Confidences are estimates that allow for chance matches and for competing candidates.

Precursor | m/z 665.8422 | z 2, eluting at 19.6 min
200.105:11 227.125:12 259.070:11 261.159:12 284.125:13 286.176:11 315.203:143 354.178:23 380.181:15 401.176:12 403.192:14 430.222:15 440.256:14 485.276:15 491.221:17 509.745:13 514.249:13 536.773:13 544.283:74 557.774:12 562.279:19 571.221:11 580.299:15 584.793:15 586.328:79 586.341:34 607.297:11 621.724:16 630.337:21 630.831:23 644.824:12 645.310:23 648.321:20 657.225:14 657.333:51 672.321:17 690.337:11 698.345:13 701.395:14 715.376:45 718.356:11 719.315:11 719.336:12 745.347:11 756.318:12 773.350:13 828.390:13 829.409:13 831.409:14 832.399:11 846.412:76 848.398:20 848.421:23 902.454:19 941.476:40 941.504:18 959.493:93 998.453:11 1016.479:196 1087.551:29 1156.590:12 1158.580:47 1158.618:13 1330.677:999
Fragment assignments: 315.203 y3 +PAK, 430.222 y4 +D, 586.328 y5 +R, 715.376 y6 +E, 846.412 y7 +M, 959.493 y8 +L, 1087.551 y9 +Q, 544.283 y9 2+, 1158.580 y10 +A, 485.276 b5, 745.347 b7 +ME, 1016.479 b9 +RD, 698.345 y6-NH3, 828.390 y7-H2O, 941.476 y8-H2O, 354.178 b4-H2O, 998.453 b9-H2O, 657.333 parent-NH3 2+, 1330.677 parent, 284.125 int DPA, 401.176 int ERD
Interpretation: ATAQLMERDPAK - very strong
PTMs: none
Chemical formula: C55H95N17O19S
Precursor mass error: -0.9 ppm
Matched intensity: 76%
Bond coverage: 8 of 11
Protein's organism: Caulobacter vibrioides

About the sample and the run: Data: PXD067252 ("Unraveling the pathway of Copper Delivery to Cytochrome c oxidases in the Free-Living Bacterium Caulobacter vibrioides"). Source organism: Caulobacter vibrioides NA1000. The sample: strain: NA1000; material: whole cells. Protease: trypsin. Spectrometer: timsTOF Pro.